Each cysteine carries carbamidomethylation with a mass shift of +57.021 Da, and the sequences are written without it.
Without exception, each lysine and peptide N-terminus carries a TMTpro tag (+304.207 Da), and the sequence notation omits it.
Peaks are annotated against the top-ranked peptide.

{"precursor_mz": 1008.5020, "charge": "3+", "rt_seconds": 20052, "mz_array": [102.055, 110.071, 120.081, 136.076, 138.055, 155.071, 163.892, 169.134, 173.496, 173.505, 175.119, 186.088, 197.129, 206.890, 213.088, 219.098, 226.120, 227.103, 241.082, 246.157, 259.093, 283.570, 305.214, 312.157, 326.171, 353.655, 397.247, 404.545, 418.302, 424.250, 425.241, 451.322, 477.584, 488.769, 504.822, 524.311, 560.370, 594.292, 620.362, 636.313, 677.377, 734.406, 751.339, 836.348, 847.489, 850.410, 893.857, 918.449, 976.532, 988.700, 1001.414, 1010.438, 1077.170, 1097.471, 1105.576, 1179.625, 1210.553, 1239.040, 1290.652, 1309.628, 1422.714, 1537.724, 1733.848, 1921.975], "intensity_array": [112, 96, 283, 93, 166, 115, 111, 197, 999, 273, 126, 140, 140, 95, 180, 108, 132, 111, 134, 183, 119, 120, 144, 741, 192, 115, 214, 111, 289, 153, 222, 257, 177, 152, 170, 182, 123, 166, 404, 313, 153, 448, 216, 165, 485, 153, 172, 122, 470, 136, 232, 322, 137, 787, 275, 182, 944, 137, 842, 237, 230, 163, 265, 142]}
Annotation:
  102.055 immonium E
  120.081 immonium F
  169.134 internal PV-CO
  175.119 y1
  186.088 internal GQ
  197.129 internal PV
  226.120 internal QP
  241.082 internal EE-H2O
  246.157 y2
  259.093 internal EE
  305.214 whole tag
  312.157 internal PVD
  418.302 b1
  425.241 internal PVDL
  524.311 internal PVDLV
  620.362 b3
  636.313 y5
  677.377 b4
  734.406 b5
  751.339 y6
  847.489 b6
  850.410 y7
  976.532 b7
  1010.438 y8
  1097.471 y9
  1105.576 b8
  1210.553 y10
  1290.652 b10
  1309.628 y11
  1422.714 y12
  1537.724 y13
  1733.848 y15
Top hit: ISN(+0.98)GGLEEGQPVDLVLSCVDNFEAR
P(correct): 98%
Modified residues: deamidation on N3
Molecular formula: C123[13C]7H208N32[15N]2O46S
Precursor mass error: -1.2 ppm
Matched intensity: 63%
Species: Mus musculus
Precursor neutral mass: 3022.484 Da
Order taken from the database: S2-N3, G9-Q10, P11-V12, N21-E23

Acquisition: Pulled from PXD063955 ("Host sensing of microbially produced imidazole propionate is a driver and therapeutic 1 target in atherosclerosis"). The sample was taken from Mus musculus. The protein sample was treated with trypsin for digestion. Measured on Orbitrap Fusion (HCD).